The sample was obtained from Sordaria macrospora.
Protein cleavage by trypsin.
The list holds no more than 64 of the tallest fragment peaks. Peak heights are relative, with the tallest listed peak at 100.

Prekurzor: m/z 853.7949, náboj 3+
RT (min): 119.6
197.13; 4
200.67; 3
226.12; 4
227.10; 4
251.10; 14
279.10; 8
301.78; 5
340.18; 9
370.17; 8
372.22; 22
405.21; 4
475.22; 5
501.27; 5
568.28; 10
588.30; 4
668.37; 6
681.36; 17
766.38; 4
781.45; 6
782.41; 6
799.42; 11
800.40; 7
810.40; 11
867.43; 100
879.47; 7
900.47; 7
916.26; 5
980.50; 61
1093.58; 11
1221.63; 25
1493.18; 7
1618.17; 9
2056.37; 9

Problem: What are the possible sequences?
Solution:
1) SQTALQAVTPELVQLLGEIYTER - near certain

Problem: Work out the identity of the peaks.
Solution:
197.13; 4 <unknown>
200.67; 3 <unknown>
226.12; 4 <unknown>
227.10; 4 <PE internal>
251.10; 14 <unknown>
279.10; 8 <unknown>
301.78; 5 <unknown>
340.18; 9 <PEL internal>
370.17; 8 <b(4)-H2O>
372.22; 22 <unknown>
405.21; 4 <y(3)>
475.22; 5 <unknown>
501.27; 5 <b(5)>
568.28; 10 <y(4)>
588.30; 4 <unknown>
668.37; 6 <unknown>
681.36; 17 <y(5)>
766.38; 4 <unknown>
781.45; 6 <unknown>
782.41; 6 <b(8)-NH3>
799.42; 11 <b(8)>
800.40; 7 <unknown>
810.40; 11 <y(6)>
867.43; 100 <y(7)>
879.47; 7 <unknown>
900.47; 7 <b(9)>
916.26; 5 <unknown>
980.50; 61 <y(8)>
1093.58; 11 <y(9)>
1221.63; 25 <y(10)>
1493.18; 7 <unknown>
1618.17; 9 <unknown>
2056.37; 9 <unknown>

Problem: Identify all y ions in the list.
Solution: y3, y4, y5, y6, y7, y8, y9 and y10.